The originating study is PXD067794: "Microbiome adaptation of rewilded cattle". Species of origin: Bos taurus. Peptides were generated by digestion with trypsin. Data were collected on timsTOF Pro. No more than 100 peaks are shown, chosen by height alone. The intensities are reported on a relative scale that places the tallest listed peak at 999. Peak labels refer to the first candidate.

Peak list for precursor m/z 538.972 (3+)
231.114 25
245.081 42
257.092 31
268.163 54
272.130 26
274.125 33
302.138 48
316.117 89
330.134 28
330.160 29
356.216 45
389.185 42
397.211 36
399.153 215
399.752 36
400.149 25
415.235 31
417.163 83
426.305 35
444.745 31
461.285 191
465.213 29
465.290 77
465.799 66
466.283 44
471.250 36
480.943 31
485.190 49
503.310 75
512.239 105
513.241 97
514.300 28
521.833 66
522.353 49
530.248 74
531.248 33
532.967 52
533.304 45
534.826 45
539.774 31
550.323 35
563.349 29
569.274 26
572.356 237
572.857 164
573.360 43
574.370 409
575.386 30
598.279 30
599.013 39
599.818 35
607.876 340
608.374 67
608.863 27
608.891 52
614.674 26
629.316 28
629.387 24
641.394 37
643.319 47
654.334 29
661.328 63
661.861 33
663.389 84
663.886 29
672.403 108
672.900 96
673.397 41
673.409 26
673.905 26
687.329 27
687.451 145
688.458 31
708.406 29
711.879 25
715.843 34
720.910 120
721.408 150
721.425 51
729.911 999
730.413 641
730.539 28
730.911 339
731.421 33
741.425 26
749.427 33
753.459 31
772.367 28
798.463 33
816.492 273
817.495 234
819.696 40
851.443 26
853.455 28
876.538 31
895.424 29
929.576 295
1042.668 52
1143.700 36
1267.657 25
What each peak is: 461.285 y3, 574.370 y4, 687.451 y5, 816.492 y6, 929.576 y7, 465.290 y7++, 1042.668 y8, 521.833 y8++, 1143.700 y9, 572.356 y9++, 607.876 y10++, 672.403 y11++, 729.911 y12++, 720.910 b13++, 399.752 y6-H2O++, 563.349 y9-H2O++, 663.389 y11-H2O++, 721.408 y12-NH3++, 532.967 precursor-H2O+++, 356.216 internal IIE, 417.163 internal DEAT, 533.304 precursor-H2O+++ isotope, 572.857 y9++ isotope, 573.360 y9++ 2nd isotope, 608.374 y10++ isotope, 663.886 y11-H2O++ isotope, 672.900 y11++ isotope, 673.397 y11++ 2nd isotope, 688.458 y5 isotope, 730.413 y12++ isotope, 730.911 y12++ 2nd isotope, 817.495 y6 isotope
Sequence: GVDEATIIEILTK[Carbamidomethyl]R [more likely than not, 70%]